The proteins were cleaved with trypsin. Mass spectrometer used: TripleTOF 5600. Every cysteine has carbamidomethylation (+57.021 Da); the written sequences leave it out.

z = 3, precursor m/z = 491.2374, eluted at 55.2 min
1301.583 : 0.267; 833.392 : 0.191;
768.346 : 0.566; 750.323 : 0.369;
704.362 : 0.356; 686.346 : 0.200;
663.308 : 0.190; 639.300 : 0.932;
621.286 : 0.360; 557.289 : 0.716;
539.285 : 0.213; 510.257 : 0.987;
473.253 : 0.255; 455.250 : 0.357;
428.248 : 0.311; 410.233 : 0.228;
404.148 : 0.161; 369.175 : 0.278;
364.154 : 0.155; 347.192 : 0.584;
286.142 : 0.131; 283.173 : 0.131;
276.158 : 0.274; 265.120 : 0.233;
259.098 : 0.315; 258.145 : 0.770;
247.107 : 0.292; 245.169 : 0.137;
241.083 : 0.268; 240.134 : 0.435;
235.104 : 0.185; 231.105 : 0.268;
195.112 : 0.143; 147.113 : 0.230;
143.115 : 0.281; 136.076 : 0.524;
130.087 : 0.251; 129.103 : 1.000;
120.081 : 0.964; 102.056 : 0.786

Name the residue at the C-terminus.
Lysine, i.e. K.

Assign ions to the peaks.
- 147.113: y1+ +K
- 276.158: y2+ +E
- 347.192: y3+ +A
- 510.257: y4+ +Y
- 639.300: y5+ +E
- 768.346: y6+ +E
- 1301.583: y10+
- 428.248: b4+
- 557.289: b5+ +E
- 704.362: b6+ +F
- 833.392: b7+ +E
- 663.308: b11++
- 129.103: y1-H2O+
- 130.087: y1-NH3+
- 258.145: y2-H2O+
- 621.286: y5-H2O+
- 750.323: y6-H2O+
- 410.233: b4-H2O+
- 539.285: b5-H2O+
- 686.346: b6-H2O+
- 143.115: a2+
- 102.056: imm. E
- 120.081: imm. F
- 136.076: imm. Y

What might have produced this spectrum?
1. GLKEEFEEYAEK - firm, 99%

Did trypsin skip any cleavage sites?
Total missed: 1 (after K3).